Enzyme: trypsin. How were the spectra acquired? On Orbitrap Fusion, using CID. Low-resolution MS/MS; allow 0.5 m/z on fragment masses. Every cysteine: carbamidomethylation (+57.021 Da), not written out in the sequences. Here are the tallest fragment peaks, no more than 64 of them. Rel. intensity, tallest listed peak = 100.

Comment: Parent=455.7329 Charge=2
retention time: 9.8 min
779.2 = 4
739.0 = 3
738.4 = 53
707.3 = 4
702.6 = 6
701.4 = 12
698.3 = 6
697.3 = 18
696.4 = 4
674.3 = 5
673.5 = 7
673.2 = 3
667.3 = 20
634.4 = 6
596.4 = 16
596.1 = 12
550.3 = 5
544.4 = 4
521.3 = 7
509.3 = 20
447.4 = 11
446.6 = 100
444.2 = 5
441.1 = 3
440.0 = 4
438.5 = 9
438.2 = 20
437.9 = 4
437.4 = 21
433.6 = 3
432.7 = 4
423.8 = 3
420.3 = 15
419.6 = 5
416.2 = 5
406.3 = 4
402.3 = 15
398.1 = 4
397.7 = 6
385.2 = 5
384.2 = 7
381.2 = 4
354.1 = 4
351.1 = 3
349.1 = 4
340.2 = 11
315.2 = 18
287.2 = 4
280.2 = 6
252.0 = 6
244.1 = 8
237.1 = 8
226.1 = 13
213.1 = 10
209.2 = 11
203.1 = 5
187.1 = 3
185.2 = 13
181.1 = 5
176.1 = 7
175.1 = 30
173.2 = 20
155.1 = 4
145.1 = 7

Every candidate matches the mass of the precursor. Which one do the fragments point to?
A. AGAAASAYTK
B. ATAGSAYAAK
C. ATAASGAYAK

Chosen: C (ATAASGAYAK). Ion types: b and y; matched: 1 for A, 5 for B and 10 for C.

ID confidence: high, 99%
Assigned peaks: 145.1 a2, 155.1 b2-H2O, 173.2 b2, 226.1 b3-H2O, 244.1 b3, 287.2 a4, 315.2 b4, 381.2 y3, 384.2 b5-H2O, 402.3 b5, 420.3 y9++, 446.6 p-H2O++, 509.3 y5, 596.4 y6, 667.3 y7, 738.4 y8